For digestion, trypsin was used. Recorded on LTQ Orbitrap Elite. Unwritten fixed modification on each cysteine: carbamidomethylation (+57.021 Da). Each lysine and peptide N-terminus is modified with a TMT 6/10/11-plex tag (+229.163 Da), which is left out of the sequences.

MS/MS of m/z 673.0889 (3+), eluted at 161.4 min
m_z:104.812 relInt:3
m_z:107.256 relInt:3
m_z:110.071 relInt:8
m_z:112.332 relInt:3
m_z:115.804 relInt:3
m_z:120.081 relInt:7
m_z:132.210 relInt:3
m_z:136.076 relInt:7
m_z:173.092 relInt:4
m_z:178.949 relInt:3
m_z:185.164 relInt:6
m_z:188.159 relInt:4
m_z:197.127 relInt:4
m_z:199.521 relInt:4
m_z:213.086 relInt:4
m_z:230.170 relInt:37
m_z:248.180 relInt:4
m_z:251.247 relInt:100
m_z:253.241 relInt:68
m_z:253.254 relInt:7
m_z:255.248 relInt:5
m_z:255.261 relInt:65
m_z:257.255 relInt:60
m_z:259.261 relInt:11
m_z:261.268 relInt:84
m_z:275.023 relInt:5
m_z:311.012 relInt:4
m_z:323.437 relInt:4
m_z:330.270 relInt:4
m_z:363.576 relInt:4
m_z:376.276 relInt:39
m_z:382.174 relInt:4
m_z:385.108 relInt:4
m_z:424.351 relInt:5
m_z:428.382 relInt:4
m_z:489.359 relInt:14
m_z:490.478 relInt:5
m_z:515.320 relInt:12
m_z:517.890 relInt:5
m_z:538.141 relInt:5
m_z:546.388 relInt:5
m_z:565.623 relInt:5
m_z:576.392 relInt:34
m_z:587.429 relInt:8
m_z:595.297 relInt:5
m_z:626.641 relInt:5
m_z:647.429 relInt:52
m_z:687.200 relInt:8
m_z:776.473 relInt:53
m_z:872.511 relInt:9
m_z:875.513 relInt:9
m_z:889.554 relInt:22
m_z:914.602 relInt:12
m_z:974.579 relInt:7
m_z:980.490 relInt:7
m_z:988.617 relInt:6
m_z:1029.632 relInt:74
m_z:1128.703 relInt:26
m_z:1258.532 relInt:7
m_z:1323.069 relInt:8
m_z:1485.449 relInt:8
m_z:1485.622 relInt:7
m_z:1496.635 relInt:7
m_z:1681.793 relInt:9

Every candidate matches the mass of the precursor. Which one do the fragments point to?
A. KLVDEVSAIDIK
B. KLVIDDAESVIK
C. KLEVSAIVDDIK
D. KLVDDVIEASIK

The answer is D, KLVDDVIEASIK.

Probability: 99%
Explained peaks:
ion	m/z
intact tag	230.170
y1	376.276
y2	489.359
b5(2+)	515.320
y3	576.392
b1	587.429
y4	647.429
y5	776.473
y6	889.554
b4	914.602
y7	988.617
b5	1029.632
b6	1128.703